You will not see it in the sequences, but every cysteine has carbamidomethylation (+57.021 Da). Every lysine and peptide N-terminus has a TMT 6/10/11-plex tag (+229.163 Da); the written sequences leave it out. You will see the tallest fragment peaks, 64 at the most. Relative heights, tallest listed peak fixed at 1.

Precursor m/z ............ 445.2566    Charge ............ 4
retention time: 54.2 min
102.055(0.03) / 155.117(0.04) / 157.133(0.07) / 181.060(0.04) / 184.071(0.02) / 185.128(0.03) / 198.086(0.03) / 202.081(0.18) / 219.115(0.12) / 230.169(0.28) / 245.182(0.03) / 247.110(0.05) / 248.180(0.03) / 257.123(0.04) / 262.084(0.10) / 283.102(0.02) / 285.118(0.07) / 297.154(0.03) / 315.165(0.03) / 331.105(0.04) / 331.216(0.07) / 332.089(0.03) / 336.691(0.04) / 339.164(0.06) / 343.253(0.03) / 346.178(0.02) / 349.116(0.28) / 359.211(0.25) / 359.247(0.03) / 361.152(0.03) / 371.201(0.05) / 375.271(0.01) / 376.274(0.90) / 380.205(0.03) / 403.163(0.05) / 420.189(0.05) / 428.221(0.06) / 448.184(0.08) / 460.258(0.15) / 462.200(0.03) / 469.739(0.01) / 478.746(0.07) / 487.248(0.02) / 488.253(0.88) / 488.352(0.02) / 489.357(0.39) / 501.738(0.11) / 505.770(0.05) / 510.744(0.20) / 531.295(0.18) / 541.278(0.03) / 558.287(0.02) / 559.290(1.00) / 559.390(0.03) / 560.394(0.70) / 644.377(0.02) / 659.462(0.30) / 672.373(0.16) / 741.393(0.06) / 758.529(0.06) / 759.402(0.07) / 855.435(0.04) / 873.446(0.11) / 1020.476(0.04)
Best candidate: EEAISNM(ox)VVALK [very strong]
Chemical formula: C72[13C]8H138N16[15N]2O24S
Precursor error: -5.0 ppm
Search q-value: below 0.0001
Peak annotations:
m/z 102.055: E immonium
m/z 157.133: int(AI-CO)
m/z 184.071: int(SN-H2O)
m/z 185.128: int(AI)
m/z 202.081: int(SN)
m/z 219.115: int(M(ox)V-CO)
m/z 230.169: tag ion
m/z 245.182: y2^2+
m/z 247.110: int(M(ox)V)
m/z 262.084: int(NM(ox))
m/z 297.154: int(ISN-H2O)
m/z 315.165: int(ISN)
m/z 331.105: int(SNM(ox)-H2O)
m/z 331.216: a1
m/z 346.178: int(M(ox)VV)
m/z 349.116: int(SNM(ox))
m/z 359.211: b1
m/z 359.247: y1-NH3
m/z 361.152: int(NM(ox)V)
m/z 376.274: y1
m/z 448.184: int(SNM(ox)V)
m/z 460.258: a2
m/z 462.200: int(ISNM(ox))
m/z 488.253: b2
m/z 489.357: y2
m/z 531.295: a3
m/z 541.278: b3-H2O
m/z 559.290: b3
m/z 560.394: y3
m/z 644.377: a4
m/z 659.462: y4
m/z 672.373: b4
m/z 741.393: b5-H2O
m/z 758.529: y5
m/z 759.402: b5
m/z 855.435: b6-H2O
m/z 873.446: b6
m/z 1020.476: b7

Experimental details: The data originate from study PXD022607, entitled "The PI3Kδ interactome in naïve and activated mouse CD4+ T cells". This one is from Mus musculus. Sample conditions: material: CD4+ T cell blasts; extract: streptavidin affinity purification; mixed: p110δ-AviTag vs control pull-down, unstimulated vs TCR-stimulated. The peptides result from digestion with trypsin. Acquisition details: instrument Q Exactive Plus, fragmentation HCD.